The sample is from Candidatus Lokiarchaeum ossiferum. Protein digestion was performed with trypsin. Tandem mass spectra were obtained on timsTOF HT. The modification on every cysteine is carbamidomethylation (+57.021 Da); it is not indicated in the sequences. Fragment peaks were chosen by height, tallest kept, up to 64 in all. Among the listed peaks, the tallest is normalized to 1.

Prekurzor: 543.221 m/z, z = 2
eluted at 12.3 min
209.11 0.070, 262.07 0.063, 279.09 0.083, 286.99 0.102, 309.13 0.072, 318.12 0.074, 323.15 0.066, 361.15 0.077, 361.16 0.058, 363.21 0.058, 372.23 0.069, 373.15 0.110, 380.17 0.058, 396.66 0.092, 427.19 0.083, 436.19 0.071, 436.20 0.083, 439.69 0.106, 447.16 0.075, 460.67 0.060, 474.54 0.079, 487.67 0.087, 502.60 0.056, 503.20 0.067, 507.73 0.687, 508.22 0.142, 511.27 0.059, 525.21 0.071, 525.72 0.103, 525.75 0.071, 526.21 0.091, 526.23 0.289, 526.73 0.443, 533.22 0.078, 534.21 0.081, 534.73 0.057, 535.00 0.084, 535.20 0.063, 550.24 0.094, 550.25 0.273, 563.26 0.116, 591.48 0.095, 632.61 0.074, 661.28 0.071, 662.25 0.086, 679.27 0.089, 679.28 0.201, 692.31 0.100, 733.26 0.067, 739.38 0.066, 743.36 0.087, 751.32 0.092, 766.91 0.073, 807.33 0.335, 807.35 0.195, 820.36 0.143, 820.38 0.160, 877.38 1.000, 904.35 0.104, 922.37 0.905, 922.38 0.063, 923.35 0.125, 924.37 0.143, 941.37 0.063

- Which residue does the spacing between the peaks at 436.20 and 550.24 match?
  gap=114.04; residue=asparagine (N); residue mass=114.04

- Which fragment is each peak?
  b2+ (279.09); y2-NH3+ (318.12); y3+ (436.20); y4-NH3+ (533.22); parent-H2O++ (534.21); y4+ (550.24); y5-H2O+ (661.28); y5-NH3+ (662.25); y5+ (679.28); y7+ (807.35); y8-H2O+ (904.35); y8+ (922.37)

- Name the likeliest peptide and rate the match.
  YN[+0.9840]GAENTCR
Confidence: confident, 99%

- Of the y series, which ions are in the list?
  y3, y4, y5, y7 and y8.